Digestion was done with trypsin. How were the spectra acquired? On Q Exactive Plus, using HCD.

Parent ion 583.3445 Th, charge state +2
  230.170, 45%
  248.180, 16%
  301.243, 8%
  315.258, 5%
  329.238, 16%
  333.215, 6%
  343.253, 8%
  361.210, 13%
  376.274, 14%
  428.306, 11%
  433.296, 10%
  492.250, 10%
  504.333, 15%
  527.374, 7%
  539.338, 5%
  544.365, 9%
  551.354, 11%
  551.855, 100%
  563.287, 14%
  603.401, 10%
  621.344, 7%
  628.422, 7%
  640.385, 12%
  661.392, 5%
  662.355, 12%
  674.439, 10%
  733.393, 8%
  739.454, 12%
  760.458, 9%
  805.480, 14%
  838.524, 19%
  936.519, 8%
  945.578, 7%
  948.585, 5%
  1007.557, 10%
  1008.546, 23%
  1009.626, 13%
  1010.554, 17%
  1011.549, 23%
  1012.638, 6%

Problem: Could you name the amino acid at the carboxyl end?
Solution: That is lysine (K).

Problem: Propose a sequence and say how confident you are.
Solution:
- [TMT6plex]-MMAVAGK[TMT6plex] [99%]

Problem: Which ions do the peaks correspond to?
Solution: 230.170 whole tag, 333.215 a1, 361.210 b1, 376.274 y1, 433.296 y2, 492.250 b2, 504.333 y3, 563.287 b3, 603.401 y4, 662.355 b4, 674.439 y5, 733.393 b5, 805.480 y6

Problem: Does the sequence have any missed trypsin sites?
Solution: There are none.

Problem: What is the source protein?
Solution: Elongation factor 1-alpha (CTHT_0042620, G0SAK6, Chaetomium thermophilum), residues 520 to 526.